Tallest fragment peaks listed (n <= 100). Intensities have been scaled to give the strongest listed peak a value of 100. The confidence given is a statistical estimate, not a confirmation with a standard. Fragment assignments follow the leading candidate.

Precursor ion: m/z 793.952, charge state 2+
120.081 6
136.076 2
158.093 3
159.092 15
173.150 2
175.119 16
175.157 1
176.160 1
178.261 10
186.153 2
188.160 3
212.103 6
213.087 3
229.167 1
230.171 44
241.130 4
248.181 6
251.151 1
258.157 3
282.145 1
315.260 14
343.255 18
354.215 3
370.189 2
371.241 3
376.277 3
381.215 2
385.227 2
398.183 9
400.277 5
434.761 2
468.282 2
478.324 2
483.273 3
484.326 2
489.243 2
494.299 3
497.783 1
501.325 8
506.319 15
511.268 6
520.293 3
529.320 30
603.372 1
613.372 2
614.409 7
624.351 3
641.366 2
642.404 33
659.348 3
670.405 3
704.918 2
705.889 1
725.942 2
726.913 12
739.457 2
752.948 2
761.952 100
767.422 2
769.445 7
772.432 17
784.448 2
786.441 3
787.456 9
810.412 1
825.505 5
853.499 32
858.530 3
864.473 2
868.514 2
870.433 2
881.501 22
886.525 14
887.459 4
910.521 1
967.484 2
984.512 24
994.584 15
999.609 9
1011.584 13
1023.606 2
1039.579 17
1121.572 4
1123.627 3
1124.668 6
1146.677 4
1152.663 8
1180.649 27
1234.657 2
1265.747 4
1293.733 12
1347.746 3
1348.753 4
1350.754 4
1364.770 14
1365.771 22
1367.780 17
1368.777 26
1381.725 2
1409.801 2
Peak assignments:
  175.119 y1
  343.255 b1
  400.277 b2
  529.320 b3
  642.404 b4
  739.457 b5
  853.499 b6
  1039.579 b7
  1152.663 b8
  1265.747 b9
  158.093 y1-17
  258.157 y2-64
  371.241 y3-64
  484.326 y4-64
  670.405 y5-64
  784.448 y6-64
  881.501 y7-64
  994.584 y8-64
  1123.627 y9-64
  1180.649 y10-64
  315.260 a1
  501.325 a3
  614.409 a4
  825.505 a6
  1011.584 a7
  1124.668 a8
  761.952 precursor-64^2
  398.183 int(PNW)
  511.268 int(LPNW)
  624.351 int(PNWIL)
  159.092 Imm-W
  230.171 intact tag
Putative peptide: (tmt)-LGELPNWILM(ox)R (confident)
Chemical formula: C70[13C]4H120N17[15N]O18S
Matched intensity: 58%
Cleavages seen: 10 of 10
Neutral mass: 1585.889 Da
Residues the ladder does not order: none

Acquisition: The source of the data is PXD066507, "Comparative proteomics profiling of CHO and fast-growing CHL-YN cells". In terms of species, the sample is from Cricetulus griseus. Sample conditions: tmt channels: CHO-K1-IgG cells, CHL-YN-IgG cells, lung tissue (triplicates); fraction: 24. The peptides result from digestion with trypsin. The spectra come from Orbitrap Fusion Lumos, and fragmentation was by HCD.